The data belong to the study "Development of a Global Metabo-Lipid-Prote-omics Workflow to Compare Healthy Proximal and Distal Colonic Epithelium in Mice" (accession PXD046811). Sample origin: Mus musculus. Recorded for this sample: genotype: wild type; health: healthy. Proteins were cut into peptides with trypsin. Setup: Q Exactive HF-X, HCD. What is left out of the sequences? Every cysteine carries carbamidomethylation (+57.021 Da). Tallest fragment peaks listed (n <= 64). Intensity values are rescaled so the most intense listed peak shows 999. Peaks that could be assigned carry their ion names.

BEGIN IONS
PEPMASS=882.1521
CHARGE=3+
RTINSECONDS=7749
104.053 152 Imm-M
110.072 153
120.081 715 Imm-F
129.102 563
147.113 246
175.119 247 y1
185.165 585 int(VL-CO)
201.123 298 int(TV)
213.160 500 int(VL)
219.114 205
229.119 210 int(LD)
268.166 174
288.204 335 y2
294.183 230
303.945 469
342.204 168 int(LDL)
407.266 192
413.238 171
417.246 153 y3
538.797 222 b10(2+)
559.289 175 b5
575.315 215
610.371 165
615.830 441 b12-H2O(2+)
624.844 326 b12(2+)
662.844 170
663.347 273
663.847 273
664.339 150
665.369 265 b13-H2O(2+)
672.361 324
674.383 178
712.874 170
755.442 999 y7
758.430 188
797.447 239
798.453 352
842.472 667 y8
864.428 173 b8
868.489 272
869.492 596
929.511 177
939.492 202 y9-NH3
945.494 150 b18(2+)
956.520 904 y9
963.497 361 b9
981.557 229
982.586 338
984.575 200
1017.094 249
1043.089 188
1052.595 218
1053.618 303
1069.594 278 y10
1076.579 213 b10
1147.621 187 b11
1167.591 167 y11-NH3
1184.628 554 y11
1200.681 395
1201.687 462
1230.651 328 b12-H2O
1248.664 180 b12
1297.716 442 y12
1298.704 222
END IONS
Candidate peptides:
1. KLDAMGFTVLATVLDLNSPGALELR (confidence 0.99)
Theoretical neutral mass: 2643.4306 Da | Mass error: +1.5 ppm | Backbone bonds with an ion: 15 of 24 | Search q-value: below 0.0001 | Taxon: Mus musculus | Order not fixed by the main ion series: K1-M5, G6-T8, P19-L22